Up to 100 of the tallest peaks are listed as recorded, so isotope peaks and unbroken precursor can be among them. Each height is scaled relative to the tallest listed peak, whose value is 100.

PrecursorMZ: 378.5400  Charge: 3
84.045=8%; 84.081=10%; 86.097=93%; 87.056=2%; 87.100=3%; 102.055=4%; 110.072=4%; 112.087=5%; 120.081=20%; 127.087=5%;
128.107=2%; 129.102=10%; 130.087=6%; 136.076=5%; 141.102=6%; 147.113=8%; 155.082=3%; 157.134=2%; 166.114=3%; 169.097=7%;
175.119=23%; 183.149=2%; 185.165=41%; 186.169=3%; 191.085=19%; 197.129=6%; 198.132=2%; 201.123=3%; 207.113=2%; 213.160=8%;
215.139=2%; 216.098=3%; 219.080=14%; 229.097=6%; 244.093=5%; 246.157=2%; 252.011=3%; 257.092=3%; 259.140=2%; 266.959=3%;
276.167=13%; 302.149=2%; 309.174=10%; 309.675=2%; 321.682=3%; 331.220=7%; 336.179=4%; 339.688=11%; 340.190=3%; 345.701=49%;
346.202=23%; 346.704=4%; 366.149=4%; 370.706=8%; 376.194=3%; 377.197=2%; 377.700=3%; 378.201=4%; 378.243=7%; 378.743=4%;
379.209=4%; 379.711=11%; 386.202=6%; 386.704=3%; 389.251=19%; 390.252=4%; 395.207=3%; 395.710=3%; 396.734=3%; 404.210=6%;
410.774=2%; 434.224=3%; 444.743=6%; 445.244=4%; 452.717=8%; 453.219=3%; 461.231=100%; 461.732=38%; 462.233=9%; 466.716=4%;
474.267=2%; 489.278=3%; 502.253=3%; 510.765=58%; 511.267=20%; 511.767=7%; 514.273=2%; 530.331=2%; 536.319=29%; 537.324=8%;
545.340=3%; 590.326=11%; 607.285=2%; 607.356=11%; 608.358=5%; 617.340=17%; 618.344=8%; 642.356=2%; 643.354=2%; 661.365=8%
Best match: LVNEFAERR (confidence 99%)
Modifications: none | Error: -0.6 ppm | Matched intensity: 52% | Bonds covered: 6 of 8 | Neutral mass: 1132.598 Da | Residues whose order the peaks leave open: F5-E7
Peak identities: 84.045 is imm E-H2O, 86.097 is imm L/I, 87.056 is imm N, 87.100 is imm L/I M+1, 102.055 is imm E, 112.087 is imm R-NH3, 120.081 is imm F, 166.114 is y2 2+, 175.119 is y1, 185.165 is a2, 186.169 is a2 M+1, 213.160 is b2, 216.098 is internal NE-CO, 244.093 is internal NE, 331.220 is y2, 339.688 is y5 2+, 340.190 is y5 2+ M+1, 395.207 is y6-H2O 2+, 404.210 is y6 2+, 452.717 is y7-NH3 2+, 453.219 is y7-NH3 2+ M+1, 461.231 is y7 2+, 461.732 is y7 2+ M+1, 462.233 is y7 2+ M+2, 502.253 is y8-NH3 2+, 510.765 is y8 2+, 511.267 is y8 2+ M+1, 511.767 is y8 2+ M+2, 514.273 is y4-NH3

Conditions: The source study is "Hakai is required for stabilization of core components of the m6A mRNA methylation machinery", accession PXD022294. In terms of species, the sample is from Drosophila melanogaster. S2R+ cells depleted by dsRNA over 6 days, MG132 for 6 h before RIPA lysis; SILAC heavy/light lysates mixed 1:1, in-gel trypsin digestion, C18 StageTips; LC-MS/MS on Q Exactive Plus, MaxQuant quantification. Conditions of this sample: strain: S2R+; material: cells; genotype: control knockdown (lacZ dsRNA). The protease here was trypsin. Setup: Q Exactive Plus, HCD.